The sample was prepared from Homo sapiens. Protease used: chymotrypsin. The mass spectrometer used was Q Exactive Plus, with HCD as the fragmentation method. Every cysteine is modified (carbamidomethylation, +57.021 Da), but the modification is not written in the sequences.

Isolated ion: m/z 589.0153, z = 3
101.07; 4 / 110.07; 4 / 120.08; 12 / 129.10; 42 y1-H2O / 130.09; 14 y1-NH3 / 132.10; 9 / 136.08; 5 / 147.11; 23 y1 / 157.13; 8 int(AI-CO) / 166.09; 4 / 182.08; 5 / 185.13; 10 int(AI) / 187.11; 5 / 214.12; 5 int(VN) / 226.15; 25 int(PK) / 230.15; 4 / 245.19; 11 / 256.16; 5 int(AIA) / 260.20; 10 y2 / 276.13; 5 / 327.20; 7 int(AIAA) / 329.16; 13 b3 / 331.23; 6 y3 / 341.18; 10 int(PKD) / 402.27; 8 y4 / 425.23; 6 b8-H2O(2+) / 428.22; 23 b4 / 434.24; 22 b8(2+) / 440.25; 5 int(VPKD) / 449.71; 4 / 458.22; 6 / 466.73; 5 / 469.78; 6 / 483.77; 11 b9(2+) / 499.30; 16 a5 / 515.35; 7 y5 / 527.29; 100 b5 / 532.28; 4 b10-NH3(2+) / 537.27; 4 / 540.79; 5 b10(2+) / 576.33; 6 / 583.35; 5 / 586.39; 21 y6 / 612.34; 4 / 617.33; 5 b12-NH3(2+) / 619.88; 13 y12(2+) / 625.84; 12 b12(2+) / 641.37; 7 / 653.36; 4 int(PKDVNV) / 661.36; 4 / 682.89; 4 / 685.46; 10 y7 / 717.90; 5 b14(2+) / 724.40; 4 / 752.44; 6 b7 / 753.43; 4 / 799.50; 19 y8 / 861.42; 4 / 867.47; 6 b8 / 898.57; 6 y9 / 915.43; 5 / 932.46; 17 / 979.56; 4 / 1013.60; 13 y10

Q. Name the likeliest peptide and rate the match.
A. RGDVVPKDVNVAIAAIK
Probability: 99%

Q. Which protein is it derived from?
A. Tubulin alpha-8 chain (TUBA8, Q9NY65), residues 320 to 336.

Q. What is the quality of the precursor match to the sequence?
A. m/z (calc) = 589.0159; error = -1.0 ppm.